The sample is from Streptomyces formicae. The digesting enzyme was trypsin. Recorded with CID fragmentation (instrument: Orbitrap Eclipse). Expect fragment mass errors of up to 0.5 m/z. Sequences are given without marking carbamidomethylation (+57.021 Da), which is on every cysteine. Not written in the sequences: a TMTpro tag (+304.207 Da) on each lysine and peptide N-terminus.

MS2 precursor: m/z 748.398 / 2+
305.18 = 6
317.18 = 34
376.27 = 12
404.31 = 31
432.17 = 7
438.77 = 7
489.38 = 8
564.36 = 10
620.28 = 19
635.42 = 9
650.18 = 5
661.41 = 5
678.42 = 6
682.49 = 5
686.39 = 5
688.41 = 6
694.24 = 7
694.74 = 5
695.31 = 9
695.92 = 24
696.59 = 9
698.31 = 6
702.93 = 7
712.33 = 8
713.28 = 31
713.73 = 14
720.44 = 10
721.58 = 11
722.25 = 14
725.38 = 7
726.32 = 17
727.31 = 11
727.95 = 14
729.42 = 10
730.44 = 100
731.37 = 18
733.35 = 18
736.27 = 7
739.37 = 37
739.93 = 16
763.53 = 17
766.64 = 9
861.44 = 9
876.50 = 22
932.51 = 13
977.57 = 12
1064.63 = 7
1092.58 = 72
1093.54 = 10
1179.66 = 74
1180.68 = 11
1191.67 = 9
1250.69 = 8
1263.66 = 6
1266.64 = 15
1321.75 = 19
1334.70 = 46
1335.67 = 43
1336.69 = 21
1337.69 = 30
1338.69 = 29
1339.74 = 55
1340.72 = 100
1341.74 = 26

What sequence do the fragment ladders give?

Precursor m/z 748.398 at 2+ works out to 1494.781 Da neutral mass.

y series, read from the C-terminus, beginning at water plus a proton (19.018):
y ion 317.18: +298.16 = an unread stretch
y ion 432.17: +114.99 = D
y ion 620.28: +188.11 = possibly G + M, or S + T (order not shown)
y ion 733.35: +113.07 = L/I
y ion 861.44: +128.09 = Q
y ion 932.51: +71.07 = A
y ion 1092.58: +160.07 = C(+57.02)
From the final y ion to the whole peptide (MH+): 403.21 = V with the terminal +304.21

b series, reading in from the N-terminus, initial value a proton (1.007):
b1 404.31: +403.30 = V with the terminal +304.21
b2 564.36: +160.05 = C(+57.02)
b3 635.42: +71.06 = A
b4 763.53: +128.11 = Q
b5 876.50: +112.97 = L/I
b6 977.57: +101.07 = T
b7 1064.63: +87.06 = S
b8 1179.66: +115.03 = D
b9 1250.69: +71.03 = A
b10 1321.75: +71.06 = A
(MH+ - H2O) less the final b ion: 156.03 = R

The spectrum matches VCAQITSDAAR, whose calculated mass is 1494.779 Da. The steps do not tell L from I, so the letters chosen there are not shown by the ladders.

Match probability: 99%
Marked peaks: 317.18 [y3], 376.27 [a1], 404.31 [b1], 432.17 [y4], 564.36 [b2], 620.28 [y6], 635.42 [b3], 733.35 [y7], 739.37 [parent-H2O++], 763.53 [b4], 861.44 [y8], 876.50 [b5], 932.51 [y9], 977.57 [b6], 1064.63 [b7], 1092.58 [y10], 1093.54 [y10 13C], 1179.66 [b8], 1180.68 [b8 13C], 1250.69 [b9], 1321.75 [b10]